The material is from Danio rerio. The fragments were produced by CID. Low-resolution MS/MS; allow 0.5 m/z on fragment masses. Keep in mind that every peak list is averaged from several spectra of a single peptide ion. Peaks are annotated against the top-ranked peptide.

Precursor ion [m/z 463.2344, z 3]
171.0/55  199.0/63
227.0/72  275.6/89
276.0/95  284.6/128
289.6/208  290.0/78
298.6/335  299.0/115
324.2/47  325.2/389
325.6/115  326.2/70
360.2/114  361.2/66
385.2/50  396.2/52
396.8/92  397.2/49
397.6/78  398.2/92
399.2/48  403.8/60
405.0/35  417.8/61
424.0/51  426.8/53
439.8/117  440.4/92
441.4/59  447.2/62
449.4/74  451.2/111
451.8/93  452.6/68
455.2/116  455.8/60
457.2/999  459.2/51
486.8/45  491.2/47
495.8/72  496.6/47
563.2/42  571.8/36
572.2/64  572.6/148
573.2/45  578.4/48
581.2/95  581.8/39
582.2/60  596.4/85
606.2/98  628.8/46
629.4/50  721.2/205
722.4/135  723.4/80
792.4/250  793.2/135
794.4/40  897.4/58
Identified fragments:
457.2	precursor-H2O+++
325.2	b7-H2O++
298.6	b6++
792.4	y7
289.6	b6-H2O++
721.2	y6
360.2	y3
606.2	y5
581.2	y11++
398.2	b4
440.4	b9-H2O++
396.8	y7++
596.4	b6
495.8	y9++
447.2	y8++
897.4	b9
491.2	y4
Match: ILGNPTADDMVNK
Match confidence: secure, 99%
Lower-ranked matches: n/a
Modifications: none
Elemental formula: C58H98N16O21S
Calculated monoisotopic mass: 1386.6813 Da
Explained intensity: 50%
Order taken from the database: G3-N4, V11-K13